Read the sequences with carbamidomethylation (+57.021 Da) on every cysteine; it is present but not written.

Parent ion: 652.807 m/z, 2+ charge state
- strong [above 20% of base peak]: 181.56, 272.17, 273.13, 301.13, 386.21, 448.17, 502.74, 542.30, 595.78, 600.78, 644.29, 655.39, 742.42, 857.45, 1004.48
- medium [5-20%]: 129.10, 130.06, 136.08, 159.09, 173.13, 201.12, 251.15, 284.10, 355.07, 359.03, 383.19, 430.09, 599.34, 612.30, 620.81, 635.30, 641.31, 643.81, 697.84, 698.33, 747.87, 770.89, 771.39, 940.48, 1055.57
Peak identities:
| m/z | ion |
|---|---|
| 272.17 | y2 +PR |
| 386.21 | y3 +N |
| 542.30 | y5 +GV |
| 655.39 | y6 +L |
| 742.42 | y7 +S |
| 857.45 | y8 +N(deam) |
| 1004.48 | y9 +M(ox) |
| 502.74 | y9 2+ |
| 595.78 | y10 2+ +W |
| 301.13 | b2 +NW |
| 448.17 | b3 +M(ox) |
| 940.48 | y9-CH4SO |
| 284.10 | b2-NH3 |
| 273.13 | a2 |
| 620.81 | prec-CH4SO 2+ |
| 643.81 | prec-H2O 2+ |
| 644.29 | prec-NH3 2+ |
| 173.13 | int SL-CO |
| 201.12 | int SL |
| 159.09 | immonium W |
Shortlist:
- NWM(ox)N(deam)SLGVNPR, 99%
PTMs: oxidation on M3 and deamidation on N4
Molecular formula: C55H85N17O18S
Calculated monoisotopic mass: 1303.5979 Da
Explained intensity: 70%
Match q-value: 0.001
Organism: Mus musculus
Neutral mass: 1303.599 Da
Order not shown by the fragments: G7-V8, P10-R11

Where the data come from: Derived from Mus musculus. Experimental condition: strain: immortalized bone-marrow-derived macrophages (iBMDM); material: cells; genotype: wild type; treatment: Pam3CSK4 priming then transfected Kdo2-lipid A (double stimulation); time: 6 h priming then 24 h transfection. Proteins were proteolysed with trypsin. Spectra were recorded on LTQ Orbitrap Elite using HCD fragmentation.